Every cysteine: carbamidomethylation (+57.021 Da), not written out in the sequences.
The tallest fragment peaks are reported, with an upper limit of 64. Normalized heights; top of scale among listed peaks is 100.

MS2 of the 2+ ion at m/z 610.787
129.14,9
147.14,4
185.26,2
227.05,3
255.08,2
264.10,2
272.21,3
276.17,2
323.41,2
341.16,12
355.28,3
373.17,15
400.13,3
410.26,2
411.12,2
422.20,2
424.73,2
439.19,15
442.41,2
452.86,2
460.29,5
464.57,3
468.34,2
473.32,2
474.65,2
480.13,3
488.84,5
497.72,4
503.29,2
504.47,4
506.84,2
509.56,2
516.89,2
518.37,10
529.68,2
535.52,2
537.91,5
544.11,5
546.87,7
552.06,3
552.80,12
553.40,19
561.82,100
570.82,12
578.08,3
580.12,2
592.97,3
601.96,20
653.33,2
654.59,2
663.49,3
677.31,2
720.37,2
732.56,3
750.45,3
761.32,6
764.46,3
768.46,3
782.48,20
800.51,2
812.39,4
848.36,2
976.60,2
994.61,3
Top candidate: DRS[Phospho]PPKSPEK - high
Share of listed intensity explained: 66% | Residues the ladder does not order: P4-K6
Fragment assignments: 129.14: y1-H2O; 147.14: y1; 255.08: b2-NH3; 272.21: b2; 276.17: y2; 341.16: b3-H3PO4; 355.28: y3-H2O; 373.17: y3; 411.12: a3; 422.20: b3-NH3; 439.19: b3; 460.29: y4; 488.84: b9-H3PO4++; 553.40: y9++; 561.82: parent-H3PO4++; 601.96: parent-H2O++; 663.49: b6-H3PO4; 750.45: b7-H3PO4; 761.32: b6; 764.46: y7-H2O; 782.48: y7; 848.36: b7; 976.60: b9-H3PO4

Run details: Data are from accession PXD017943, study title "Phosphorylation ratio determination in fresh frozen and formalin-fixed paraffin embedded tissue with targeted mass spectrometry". Species sampled: Homo sapiens. The mass spectrometer used for acquisition was Orbitrap Fusion Lumos. Fragment tolerance: 0.5 m/z.